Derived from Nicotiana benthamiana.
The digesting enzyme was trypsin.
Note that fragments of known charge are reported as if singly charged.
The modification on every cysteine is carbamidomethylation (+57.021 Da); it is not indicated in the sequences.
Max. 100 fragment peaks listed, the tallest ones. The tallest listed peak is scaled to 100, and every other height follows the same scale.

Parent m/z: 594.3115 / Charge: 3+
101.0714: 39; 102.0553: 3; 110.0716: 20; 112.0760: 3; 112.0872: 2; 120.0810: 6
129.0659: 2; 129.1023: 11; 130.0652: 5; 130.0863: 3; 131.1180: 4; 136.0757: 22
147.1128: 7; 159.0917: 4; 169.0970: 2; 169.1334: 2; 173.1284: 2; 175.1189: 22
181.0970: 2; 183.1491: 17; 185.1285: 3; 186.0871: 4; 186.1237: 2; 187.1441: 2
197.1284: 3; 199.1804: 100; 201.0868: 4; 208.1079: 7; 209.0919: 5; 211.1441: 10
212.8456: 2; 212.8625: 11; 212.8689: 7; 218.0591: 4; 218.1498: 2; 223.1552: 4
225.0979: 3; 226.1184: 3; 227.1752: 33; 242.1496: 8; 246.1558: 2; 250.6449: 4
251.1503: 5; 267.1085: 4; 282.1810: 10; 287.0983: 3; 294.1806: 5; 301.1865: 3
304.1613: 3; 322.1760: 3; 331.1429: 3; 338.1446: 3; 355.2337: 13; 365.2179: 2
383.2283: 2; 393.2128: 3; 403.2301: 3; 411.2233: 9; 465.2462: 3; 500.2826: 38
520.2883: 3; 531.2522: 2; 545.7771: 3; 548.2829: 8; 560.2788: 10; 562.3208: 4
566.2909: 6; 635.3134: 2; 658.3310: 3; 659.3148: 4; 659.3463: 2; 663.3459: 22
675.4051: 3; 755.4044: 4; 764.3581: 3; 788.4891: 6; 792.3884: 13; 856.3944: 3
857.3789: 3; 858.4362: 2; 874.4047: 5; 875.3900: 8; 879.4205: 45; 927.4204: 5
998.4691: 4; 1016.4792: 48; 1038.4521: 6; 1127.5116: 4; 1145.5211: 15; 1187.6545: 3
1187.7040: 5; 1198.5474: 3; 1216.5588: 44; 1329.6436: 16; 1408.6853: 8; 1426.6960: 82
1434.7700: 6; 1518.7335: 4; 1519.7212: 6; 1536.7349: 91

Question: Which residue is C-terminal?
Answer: That is arginine (R).

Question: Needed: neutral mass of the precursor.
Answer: 1779.913 Da, the result of (m/z minus 1.00728) times 3.

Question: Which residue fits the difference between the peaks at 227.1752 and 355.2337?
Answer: The step is 128.0585; glutamine (Q) has residue mass 128.0586 and matches it.

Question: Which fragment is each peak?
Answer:
ion	m/z
y1	175.1189
y2	304.1613
y3	403.2301
y4	500.2826
y4^2	250.6449
y5	663.3459
y6	792.3884
y7	879.4205
y8	1016.4792
y9	1145.5211
y10	1216.5588
y11	1329.6436
y12	1426.6960
b2	227.1752
b3	355.2337
y8-18	998.4691
y9-18	1127.5116
y10-18	1198.5474
y12-18	1408.6853
y13-18	1536.7349
a2	199.1804
int. PV-28	169.1334
int. PI-28	183.1491
int. IA	185.1285
int. PV	197.1284
int. AE	201.0868
int. PI	211.1441
int. HS	225.0979
int. QP	226.1184
int. IQ	242.1496
int. EH	267.1085
int. PIA	282.1810
int. AEH	338.1446
int. PIAE	411.2233
int. PIAEH	548.2829
int. PIAEHS	635.3134
Q immonium	101.0714
E immonium	102.0553
H immonium	110.0716
R-17 immonium	112.0872
Y immonium	136.0757

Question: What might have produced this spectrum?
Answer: {"IIQPIAEHSEYPVER": 0.99}

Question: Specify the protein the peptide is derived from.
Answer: WD repeat-containing protein 55 (LOC104247047, A0A1U7YDT0, Nicotiana sylvestris), residues 257 to 271; number of other genes with the same peptide: 1.